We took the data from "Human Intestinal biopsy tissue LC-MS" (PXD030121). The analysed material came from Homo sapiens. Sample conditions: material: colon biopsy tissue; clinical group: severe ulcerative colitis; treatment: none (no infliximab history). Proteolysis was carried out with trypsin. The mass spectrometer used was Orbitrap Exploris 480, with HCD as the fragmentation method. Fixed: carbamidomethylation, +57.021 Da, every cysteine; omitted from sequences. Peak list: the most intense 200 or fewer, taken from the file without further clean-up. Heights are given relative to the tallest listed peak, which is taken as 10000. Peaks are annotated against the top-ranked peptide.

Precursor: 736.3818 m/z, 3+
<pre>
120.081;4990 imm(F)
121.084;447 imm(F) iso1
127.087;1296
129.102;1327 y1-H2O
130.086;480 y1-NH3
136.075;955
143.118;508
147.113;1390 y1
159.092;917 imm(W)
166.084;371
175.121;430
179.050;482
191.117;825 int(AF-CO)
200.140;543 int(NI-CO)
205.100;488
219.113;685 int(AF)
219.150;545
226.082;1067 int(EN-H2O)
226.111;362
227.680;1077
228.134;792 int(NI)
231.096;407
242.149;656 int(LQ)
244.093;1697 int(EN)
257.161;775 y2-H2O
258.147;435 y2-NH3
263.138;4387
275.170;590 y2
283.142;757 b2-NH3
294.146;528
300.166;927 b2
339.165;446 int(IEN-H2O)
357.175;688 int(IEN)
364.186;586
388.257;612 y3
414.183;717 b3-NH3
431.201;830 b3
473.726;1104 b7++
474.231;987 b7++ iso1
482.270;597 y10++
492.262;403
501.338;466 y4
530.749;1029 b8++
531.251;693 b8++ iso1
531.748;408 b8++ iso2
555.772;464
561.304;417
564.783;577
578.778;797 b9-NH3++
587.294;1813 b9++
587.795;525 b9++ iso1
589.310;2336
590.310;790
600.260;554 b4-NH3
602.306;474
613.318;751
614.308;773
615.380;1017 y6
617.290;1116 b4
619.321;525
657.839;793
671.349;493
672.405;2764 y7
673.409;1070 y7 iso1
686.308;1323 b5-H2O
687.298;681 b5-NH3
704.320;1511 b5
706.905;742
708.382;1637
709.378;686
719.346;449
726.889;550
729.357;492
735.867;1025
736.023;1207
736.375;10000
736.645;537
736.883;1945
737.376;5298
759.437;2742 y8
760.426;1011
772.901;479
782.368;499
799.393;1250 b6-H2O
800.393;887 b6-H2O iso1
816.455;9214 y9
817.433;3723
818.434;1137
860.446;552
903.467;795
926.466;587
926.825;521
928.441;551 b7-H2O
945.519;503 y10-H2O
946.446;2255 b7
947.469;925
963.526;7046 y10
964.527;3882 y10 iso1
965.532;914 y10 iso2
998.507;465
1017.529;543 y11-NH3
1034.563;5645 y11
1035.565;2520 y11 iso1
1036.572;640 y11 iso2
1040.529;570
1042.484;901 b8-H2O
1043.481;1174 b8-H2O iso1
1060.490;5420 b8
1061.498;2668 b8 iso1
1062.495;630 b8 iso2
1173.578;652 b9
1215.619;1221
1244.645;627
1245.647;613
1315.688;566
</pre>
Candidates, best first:
#1 [+43.0058]-QKMWSIENIAFGSGGGLLQK - tentative
#2 QK[+43.0058]MWSIENIAFGSGGGLLQK - speculative
The fragments leave the site open.
Taxon: Homo sapiens